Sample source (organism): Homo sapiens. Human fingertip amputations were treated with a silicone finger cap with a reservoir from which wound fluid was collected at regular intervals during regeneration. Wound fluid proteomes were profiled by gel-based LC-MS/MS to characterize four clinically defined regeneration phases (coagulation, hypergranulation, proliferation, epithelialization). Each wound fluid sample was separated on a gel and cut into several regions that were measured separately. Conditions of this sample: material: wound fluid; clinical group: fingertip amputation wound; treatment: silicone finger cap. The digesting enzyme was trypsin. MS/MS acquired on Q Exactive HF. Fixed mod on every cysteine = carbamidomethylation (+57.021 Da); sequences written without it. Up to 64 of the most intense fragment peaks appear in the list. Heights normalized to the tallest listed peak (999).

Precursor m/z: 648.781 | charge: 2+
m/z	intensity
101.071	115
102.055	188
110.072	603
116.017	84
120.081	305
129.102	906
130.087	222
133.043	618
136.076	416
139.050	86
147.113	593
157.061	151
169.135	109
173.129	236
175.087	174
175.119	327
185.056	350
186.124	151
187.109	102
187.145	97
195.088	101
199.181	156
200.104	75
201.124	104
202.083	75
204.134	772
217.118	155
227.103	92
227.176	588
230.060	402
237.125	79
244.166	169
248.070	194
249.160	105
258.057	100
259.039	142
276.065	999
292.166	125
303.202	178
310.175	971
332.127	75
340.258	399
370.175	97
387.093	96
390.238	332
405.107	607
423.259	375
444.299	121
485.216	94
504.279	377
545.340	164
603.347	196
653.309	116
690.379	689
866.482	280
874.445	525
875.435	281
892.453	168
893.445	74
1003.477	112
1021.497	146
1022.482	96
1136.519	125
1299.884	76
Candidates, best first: {"CDEW(ox)SVNSVGK": 0.90}
Modified residues: oxidation on W4 | Molecular formula: C53H81N15O21S | Monoisotopic mass: 1295.5452 Da | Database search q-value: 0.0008 | Order not fixed by the main ion series: none
Annotation: 147.113 = y1, 204.134 = y2, 303.202 = y3, 390.238 = y4, 504.279 = y5, 603.347 = y6, 690.379 = y7, 892.453 = y8, 1021.497 = y9, 1136.519 = y10, 276.065 = b2, 405.107 = b3, 129.102 = y1-H2O, 130.087 = y1-NH3, 186.124 = y2-H2O, 187.109 = y2-NH3, 874.445 = y8-H2O, 875.435 = y8-NH3, 1003.477 = y9-H2O, 258.057 = b2-H2O, 387.093 = b3-H2O, 133.043 = a1, 248.070 = a2, 202.083 = int NS, 332.127 = int EW(ox), 102.055 = immonium E